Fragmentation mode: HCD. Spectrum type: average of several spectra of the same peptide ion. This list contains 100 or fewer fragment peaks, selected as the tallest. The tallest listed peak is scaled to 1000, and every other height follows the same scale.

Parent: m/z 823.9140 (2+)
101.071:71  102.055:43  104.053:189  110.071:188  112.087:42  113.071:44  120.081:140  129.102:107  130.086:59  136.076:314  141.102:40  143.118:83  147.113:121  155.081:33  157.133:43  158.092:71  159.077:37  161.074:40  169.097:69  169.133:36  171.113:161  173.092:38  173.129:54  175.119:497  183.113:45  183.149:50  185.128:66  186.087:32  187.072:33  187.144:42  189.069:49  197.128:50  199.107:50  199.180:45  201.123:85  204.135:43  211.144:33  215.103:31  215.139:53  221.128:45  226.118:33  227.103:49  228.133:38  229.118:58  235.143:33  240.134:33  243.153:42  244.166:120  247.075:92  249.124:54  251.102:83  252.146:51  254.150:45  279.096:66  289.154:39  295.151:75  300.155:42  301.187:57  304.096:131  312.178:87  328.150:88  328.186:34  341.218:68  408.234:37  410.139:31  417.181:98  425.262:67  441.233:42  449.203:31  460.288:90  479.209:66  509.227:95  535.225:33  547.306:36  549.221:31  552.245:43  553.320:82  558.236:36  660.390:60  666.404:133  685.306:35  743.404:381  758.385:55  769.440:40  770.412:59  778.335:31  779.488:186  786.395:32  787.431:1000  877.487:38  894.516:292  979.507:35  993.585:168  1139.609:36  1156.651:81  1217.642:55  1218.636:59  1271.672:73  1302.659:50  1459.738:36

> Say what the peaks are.
y1 +R at 175.119; y2 +H at 312.178; y3 +I at 425.262; y4 +Q at 553.320; y5 +L at 666.404; y6 +I at 779.488; y7 +D at 894.516; y8 +V at 993.585; y9 +Y at 1156.651; y10 +D at 1271.672; b2 +LD at 229.118; y1-NH3 at 158.092; y2-NH3 at 295.151; y3-NH3 at 408.234; y7-NH3 at 877.487; a2 at 201.123; internal-VDI at 328.186; immonium Q at 101.071; immonium M at 104.053; immonium H at 110.071; immonium R-NH3 at 112.087; immonium Y at 136.076

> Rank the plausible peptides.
{"LDM(+15.99)DYVDILQIHR": "99%"}